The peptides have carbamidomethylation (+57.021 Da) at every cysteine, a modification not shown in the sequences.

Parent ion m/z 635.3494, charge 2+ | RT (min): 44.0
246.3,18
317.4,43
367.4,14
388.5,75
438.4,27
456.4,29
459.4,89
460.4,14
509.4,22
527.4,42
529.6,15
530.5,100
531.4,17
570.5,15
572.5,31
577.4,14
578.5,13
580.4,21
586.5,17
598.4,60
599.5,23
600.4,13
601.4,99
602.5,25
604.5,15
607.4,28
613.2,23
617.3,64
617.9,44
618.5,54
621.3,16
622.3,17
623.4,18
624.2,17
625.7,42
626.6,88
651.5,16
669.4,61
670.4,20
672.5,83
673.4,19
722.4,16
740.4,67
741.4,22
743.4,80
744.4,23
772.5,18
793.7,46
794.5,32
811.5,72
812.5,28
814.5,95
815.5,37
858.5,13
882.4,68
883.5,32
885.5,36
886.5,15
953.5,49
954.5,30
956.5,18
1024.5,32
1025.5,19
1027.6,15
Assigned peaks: y2 +AR (246.3), y5 +AAA (459.4), y6 +A (530.5), y7 +A (601.4), y8 +A (672.5), y9 +A (743.4), y10 +A (814.5), y11 +A (885.5), y12 +A (956.5), y13 +A (1027.6), b5 (456.4), b6 +A (527.4), b7 +A (598.4), b8 +A (669.4), b9 +A (740.4), b10 +A (811.5), b11 +A (882.4), b12 +A (953.5), b13 +A (1024.5), b7-H2O (580.4), b8-H2O (651.5), b9-H2O (722.4), prec-H2O 2+ (626.6), y5 isotope (460.4), y6 isotope (531.4), b7 isotope (599.5), y7 isotope (602.5), b8 isotope (670.4), y8 isotope (673.4), b9 isotope (741.4), y9 isotope (744.4), b10 isotope (812.5), y10 isotope (815.5), b11 isotope (883.5), y11 isotope (886.5), b12 isotope (954.5), b13 isotope (1025.5)
Likeliest peptide: ELAAAAAAAAAAAAR, 0.99
PTMs: none
Chemical formula: C53H92N18O18
Error: +0.4 ppm
Intensity explained: 68%
Measured neutral mass: 1268.684 Da

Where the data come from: The sample originates from Chlamydomonas reinhardtii. Sample details: run type: fraction series; material: whole cells; fraction: 50. Protease for the digest: trypsin. Fragmented by CID. Fragment tolerance: 0.5 m/z.